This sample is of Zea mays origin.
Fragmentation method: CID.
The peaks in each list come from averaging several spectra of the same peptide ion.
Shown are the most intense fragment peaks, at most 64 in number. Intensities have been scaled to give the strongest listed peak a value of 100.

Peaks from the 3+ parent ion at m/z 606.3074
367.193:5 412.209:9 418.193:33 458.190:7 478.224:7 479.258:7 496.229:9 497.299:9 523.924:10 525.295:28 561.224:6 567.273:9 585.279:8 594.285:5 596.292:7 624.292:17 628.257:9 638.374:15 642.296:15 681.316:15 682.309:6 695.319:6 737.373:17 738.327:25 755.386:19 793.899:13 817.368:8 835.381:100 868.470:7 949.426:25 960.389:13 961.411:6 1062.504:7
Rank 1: ETPSVAGIINPGSDGFQK (prob. 0.99)
Formula: C79H125N21O28 | Calculated mass: 1815.9003 Da | Share of listed intensity explained: 80% | Backbone bonds with an ion: 10 of 17 | Order not fixed by the main ion series: E1-T2, P3-A6, G15-K18
Peak labels: {"412.209": "internal PSVAG", "418.193": "y8^2", "479.258": "y4", "496.229": "b5-H2O", "525.295": "internal PSVAGI", "561.224": "internal PGSDGF", "567.273": "b6-H2O", "585.279": "b6", "594.285": "y5", "624.292": "b7-H2O", "642.296": "b7", "681.316": "y6", "682.309": "y6 M+1", "737.373": "b8-H2O", "738.327": "y7", "755.386": "b8", "793.899": "y16^2", "817.368": "y8-H2O", "835.381": "y8", "868.470": "b9", "949.426": "y9", "1062.504": "y10"}